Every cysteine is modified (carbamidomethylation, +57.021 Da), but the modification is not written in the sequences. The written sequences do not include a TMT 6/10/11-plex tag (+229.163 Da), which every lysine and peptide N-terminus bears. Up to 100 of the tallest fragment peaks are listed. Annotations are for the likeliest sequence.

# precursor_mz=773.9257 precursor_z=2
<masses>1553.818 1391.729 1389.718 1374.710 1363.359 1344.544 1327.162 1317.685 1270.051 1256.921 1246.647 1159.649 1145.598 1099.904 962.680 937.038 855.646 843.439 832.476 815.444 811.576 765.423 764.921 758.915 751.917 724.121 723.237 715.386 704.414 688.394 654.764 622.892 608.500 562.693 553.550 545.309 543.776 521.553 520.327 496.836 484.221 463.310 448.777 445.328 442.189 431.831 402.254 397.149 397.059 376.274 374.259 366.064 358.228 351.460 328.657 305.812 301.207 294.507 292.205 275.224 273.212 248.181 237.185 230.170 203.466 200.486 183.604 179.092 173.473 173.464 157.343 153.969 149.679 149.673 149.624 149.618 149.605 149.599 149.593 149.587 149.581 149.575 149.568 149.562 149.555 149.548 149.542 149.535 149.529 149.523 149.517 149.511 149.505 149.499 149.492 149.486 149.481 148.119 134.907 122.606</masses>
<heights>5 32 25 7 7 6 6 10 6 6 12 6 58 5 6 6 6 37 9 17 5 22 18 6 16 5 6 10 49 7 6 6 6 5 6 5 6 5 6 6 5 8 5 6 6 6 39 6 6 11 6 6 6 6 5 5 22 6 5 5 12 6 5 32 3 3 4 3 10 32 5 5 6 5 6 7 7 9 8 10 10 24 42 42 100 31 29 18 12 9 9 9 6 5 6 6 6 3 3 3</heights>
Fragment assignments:
376.274 → y1
463.310 → y2
520.327 → y3
704.414 → y5
832.476 → y6
1145.598 → y9
1246.647 → y10
301.207 → b1
402.254 → b2
715.386 → b5
843.439 → b6
815.444 → y6-NH3
273.212 → a1
374.259 → a2
764.921 → p-H2O^2
230.170 → cleaved tag
765.423 → p-H2O^2 iso1
What it could be:
  ATPSEQPSGSK - 0.99
PTMs: only the fixed ones; Calculated mass: 1545.8404 Da; Error: -2.3 ppm; Explained intensity: 31%; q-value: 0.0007; Source protein: FCP1 homology domain-containing protein (CTHT_0056880, G0SCE0); Species: Chaetomium thermophilum; Observed mass: 1545.837 Da; Order not fixed by the main ion series: P3-E5, P7-S8

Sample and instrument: The sample under study is from Thermochaetoides thermophila. The protease here was trypsin. Instrument: Q Exactive Plus; fragmentation: HCD.